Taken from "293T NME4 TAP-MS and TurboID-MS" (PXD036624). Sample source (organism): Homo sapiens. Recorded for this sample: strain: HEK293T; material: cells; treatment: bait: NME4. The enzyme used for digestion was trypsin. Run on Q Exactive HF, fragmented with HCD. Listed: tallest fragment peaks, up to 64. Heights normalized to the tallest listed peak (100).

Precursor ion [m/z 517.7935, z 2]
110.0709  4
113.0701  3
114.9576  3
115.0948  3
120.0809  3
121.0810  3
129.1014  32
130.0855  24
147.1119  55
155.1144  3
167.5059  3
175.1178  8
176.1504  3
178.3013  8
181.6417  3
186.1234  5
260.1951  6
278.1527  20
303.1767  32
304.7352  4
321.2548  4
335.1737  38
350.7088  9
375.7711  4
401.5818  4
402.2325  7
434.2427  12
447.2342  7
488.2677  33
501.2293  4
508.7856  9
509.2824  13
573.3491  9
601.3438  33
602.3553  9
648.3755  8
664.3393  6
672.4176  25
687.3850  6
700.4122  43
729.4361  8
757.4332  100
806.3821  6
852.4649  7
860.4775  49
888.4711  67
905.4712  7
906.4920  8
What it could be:
* (+26.02)-RGFTLVGMK (prob. 80%)
Observed mass: 1033.572 Da
Annotation:
* 147.1119 = y1
* 278.1527 = y2
* 335.1737 = y3
* 434.2427 = y4
* 648.3755 = y6
* 852.4649 = y8
* 488.2677 = b4
* 601.3438 = b5
* 700.4122 = b6
* 350.7088 = b6++
* 757.4332 = b7
* 888.4711 = b8
* 129.1014 = y1-H2O
* 130.0855 = y1-NH3
* 573.3491 = a5
* 672.4176 = a6
* 729.4361 = a7
* 860.4775 = a8
* 508.7856 = prec-H2O++
* 509.2824 = prec-NH3++
* 120.0809 = immonium F